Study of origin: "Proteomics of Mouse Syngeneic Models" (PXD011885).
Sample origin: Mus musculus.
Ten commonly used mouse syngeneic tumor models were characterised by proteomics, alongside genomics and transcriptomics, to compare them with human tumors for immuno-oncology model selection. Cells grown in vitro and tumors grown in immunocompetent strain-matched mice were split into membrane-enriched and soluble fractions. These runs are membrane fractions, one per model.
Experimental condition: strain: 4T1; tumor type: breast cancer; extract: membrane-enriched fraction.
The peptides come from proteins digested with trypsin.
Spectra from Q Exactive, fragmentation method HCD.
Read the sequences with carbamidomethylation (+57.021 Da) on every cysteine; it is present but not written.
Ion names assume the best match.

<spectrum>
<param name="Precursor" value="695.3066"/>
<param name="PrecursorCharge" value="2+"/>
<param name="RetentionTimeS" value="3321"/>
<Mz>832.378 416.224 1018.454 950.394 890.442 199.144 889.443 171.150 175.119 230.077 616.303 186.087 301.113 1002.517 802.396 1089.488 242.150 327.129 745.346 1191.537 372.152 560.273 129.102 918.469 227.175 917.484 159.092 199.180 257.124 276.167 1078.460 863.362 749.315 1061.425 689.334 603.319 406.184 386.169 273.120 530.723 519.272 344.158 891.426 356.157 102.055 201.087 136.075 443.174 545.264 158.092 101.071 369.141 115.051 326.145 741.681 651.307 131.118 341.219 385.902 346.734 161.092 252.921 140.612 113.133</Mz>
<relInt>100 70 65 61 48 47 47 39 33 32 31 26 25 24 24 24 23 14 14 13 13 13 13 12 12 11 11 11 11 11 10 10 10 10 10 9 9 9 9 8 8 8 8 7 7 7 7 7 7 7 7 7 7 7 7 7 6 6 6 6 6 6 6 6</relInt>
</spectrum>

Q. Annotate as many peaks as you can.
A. {"175.12": "y1", "416.22": "y4", "545.26": "y5", "616.30": "y6", "745.35": "y7", "832.38": "y8", "1018.45": "y9", "1089.49": "y10", "115.05": "b2", "230.08": "b3", "301.11": "b4", "372.15": "b5", "158.09": "y1-NH3", "273.12": "a4", "344.16": "a5", "102.06": "immonium E", "159.09": "immonium W"}

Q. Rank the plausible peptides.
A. GGDAAWSEAEPGSR - 0.99

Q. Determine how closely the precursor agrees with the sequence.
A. That is an error of +2.1 ppm, since the calculated m/z is 695.3051.

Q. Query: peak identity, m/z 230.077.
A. The ion at m/z 230.077 is b3, corresponding to the first 3 residues (GGD), charge 1+.